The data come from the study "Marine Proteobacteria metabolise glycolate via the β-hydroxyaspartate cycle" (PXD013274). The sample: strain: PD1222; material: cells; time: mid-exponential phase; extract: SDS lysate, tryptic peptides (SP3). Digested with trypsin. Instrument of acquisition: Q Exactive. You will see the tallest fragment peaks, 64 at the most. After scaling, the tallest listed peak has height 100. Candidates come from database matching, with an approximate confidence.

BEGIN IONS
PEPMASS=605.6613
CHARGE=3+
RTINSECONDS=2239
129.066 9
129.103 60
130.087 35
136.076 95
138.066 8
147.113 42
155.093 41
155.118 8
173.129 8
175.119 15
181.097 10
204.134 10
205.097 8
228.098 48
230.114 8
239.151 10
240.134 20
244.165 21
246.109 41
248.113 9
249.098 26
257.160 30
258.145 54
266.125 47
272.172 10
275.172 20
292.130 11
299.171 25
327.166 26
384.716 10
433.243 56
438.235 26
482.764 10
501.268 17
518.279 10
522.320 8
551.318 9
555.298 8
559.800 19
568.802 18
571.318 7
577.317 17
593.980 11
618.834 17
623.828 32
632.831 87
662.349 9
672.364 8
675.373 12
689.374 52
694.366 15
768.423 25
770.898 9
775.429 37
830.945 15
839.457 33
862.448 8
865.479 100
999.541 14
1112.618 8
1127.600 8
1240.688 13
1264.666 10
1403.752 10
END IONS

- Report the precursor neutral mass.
  Take the m/z, subtract 1.00728, multiply what remains by 3, and you get 1813.962 Da.

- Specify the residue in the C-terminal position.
  Lysine (K).

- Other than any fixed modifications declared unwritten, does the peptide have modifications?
  Modifications to report: none.

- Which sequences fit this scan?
  HQFNRPLAATQLYQK
Estimated probability: 0.99

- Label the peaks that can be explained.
  129.103 y1-H2O; 130.087 y1-NH3; 136.076 immonium Y; 147.113 y1; 230.114 int TQ; 248.113 b2-H2O; 249.098 b2-NH3; 257.160 y2-H2O; 258.145 y2-NH3; 266.125 b2; 275.172 y2; 292.130 int YQ; 438.235 y3; 482.764 b8(2+); 518.279 b9(2+); 551.318 y4; 559.800 b10-H2O(2+); 568.802 b10(2+); 623.828 b11-H2O(2+); 632.831 b11(2+); 662.349 y5-NH3; 689.374 b12(2+); 770.898 b13(2+); 775.429 y13(2+); 830.945 y14-NH3(2+); 839.457 y14(2+); 1264.666 b11

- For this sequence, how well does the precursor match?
  Calculation gives m/z 605.6602, hence an error of +1.8 ppm.

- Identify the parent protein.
  glutaryl-CoA dehydrogenase (ETF) (Pden_4412, A1BAD2), residues 288 to 302.

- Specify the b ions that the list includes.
  b2, b8, b9, b10, b11, b12 and b13.